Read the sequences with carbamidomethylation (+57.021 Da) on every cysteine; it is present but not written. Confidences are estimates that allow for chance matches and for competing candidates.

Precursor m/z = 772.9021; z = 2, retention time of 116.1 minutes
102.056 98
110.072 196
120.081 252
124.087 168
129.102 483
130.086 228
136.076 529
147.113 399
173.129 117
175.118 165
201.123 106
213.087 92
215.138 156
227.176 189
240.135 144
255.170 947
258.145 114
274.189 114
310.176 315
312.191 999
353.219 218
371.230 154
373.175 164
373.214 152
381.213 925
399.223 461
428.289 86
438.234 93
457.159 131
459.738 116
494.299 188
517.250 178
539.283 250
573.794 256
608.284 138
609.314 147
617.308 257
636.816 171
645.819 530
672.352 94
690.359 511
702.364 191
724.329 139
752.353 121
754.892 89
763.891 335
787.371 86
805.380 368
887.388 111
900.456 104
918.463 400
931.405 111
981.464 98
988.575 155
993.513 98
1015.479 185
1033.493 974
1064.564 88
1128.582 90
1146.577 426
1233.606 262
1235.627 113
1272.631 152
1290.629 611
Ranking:
  (fo)-LLASIDIDHTQYK: 75%
What each peak is:
* 110.072 = H immonium
* 129.102 = y1-H2O+
* 130.086 = y1-NH3+
* 136.076 = Y immonium
* 147.113 = y1+
* 227.176 = a2+
* 255.170 = b2+
* 310.176 = y2+
* 438.234 = y3+
* 539.283 = y4+
* 609.314 = b11-H2O++
* 636.816 = y11-H2O++
* 645.819 = y11++
* 702.364 = y12++
* 763.891 = precursor-H2O++
* 1235.627 = b11+
* 1272.631 = y11-H2O+
* 1290.629 = y11+

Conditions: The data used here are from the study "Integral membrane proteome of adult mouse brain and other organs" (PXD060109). Sample species: Mus musculus. Peptides were produced with trypsin as the protease.